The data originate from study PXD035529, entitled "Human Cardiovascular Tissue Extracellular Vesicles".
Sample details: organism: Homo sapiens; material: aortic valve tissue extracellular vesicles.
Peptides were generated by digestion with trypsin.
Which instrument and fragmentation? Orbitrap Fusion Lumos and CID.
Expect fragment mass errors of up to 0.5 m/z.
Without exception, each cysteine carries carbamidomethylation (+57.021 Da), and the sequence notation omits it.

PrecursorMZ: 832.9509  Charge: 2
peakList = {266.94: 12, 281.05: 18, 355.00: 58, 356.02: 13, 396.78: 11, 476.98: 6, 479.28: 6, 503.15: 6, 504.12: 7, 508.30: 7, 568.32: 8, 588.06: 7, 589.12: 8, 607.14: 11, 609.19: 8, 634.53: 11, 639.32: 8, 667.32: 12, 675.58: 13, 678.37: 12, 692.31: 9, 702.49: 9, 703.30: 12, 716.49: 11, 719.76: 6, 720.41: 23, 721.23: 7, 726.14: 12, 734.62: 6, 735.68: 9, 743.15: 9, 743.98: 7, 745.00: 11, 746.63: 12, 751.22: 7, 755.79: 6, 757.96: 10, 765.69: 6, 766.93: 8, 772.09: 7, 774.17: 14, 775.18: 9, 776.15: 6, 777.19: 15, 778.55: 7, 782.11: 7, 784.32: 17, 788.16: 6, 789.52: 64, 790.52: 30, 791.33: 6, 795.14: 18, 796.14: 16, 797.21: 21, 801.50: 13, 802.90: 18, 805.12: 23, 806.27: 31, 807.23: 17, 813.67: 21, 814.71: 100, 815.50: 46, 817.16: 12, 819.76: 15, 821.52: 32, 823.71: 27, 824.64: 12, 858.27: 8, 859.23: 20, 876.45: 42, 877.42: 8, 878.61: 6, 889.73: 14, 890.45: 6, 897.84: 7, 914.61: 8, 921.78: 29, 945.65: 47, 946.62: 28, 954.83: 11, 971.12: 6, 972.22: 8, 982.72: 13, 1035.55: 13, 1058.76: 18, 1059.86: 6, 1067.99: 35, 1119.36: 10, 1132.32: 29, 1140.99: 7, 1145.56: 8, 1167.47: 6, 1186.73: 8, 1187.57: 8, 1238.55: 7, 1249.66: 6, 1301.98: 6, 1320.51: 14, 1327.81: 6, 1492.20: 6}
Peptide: SM[Dioxidation]LDQLGVPLYAVVK
P(correct): 0.85
Next best: another sequence or form 0.15
Elemental formula: C75H125N17O23S
Theoretical neutral mass: 1663.8855 Da
Precursor error: +1.1 ppm
Share of listed intensity explained: 21%
Cleavages seen: 5 of 14
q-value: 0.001
From protein: Peroxiredoxin-like 2A (PRXL2A, Q9BRX8)
Order not shown by the fragments: S1-D4, G7-V8, P9-Y11, A12-K15
Fragment ions:
479.28: b4
692.31: a6 or y6
703.30: b6-NH3
720.41: b6
721.23: b6 iso1
789.52: y7
790.52: y7 iso1
876.45: b8
877.42: b8 iso1
945.65: y9
946.62: y9 iso1
1058.76: y10
1059.86: y10 iso1
1186.73: y11
1249.66: b11